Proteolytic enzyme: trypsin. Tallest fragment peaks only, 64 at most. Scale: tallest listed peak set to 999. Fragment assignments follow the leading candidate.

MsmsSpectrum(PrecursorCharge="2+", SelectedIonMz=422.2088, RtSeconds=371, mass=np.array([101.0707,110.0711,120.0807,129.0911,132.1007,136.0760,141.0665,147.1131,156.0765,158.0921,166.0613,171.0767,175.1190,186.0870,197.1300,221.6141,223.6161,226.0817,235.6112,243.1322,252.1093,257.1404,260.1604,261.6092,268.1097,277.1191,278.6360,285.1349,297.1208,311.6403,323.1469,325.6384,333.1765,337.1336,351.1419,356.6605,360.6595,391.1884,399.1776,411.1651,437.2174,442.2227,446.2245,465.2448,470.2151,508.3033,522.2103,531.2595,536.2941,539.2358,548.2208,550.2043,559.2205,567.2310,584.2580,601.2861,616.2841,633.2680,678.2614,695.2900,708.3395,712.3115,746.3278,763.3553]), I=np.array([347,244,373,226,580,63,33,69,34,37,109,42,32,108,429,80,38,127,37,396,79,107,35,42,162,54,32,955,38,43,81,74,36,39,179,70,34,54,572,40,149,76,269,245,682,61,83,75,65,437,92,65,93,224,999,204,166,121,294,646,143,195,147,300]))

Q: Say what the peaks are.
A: Imm-Q 101.0707 | Imm-H 110.0711 | Imm-F 120.0807 | y1 132.1007 | int NA-CO 158.0921 | int NA 186.0870 | b4++ 235.6112 | y2-NH3 243.1322 | int HN 252.1093 | a2 257.1404 | y2 260.1604 | b2 285.1349 | int HNA 323.1469 | b6++ 356.6605 | b3 399.1776 | a4 442.2227 | b4 470.2151 | b5-NH3 567.2310 | b5 584.2580 | b6-NH3 695.2900 | b6 712.3115

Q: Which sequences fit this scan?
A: FHNANQL, high

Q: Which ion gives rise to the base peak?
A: It is b5 at m/z 584.2580: the first 5 residues (FHNAN), charge 1+.

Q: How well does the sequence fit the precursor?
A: theoretical_mz=422.2090; error=-0.5 ppm.

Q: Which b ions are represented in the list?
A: b2, b3, b4, b5 and b6.